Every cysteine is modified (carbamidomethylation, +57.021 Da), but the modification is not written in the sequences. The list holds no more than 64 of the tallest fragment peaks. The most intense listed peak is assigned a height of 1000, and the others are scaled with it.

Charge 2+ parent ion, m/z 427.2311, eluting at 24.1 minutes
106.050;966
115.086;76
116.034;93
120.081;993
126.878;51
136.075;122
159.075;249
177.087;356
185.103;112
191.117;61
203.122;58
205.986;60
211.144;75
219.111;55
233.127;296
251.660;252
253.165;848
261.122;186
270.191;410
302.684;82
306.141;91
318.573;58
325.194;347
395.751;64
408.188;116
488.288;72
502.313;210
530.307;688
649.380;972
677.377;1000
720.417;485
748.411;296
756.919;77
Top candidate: IRPYFAS (prob. 95%)
Molecular formula: C41H60N10O10
Intensity explained: 85%
Bond coverage: 4 of 6
Termini: one end was not made by the enzyme
What each peak is: y1 +S = 106.050 | y2 +A = 177.087 | b2 +IR = 270.191 | b4 +PY = 530.307 | b5 +F = 677.377 | b6 +A = 748.411 | y2-H2O = 159.075 | y3-H2O = 306.141 | b2-NH3 = 253.165 | a4 = 502.313 | a5 = 649.380 | a6 = 720.417 | FA-CO internal = 191.117 | FA internal = 219.111 | PY-CO internal = 233.127 | PY internal = 261.122 | PYF internal = 408.188 | imm(F) = 120.081 | imm(Y) = 136.075

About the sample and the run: The material is from Salmo salar. Sample conditions: material: blood serum. For digestion, trypsin was used. For these measurements the instrument was Q Exactive and fragmentation was done by HCD.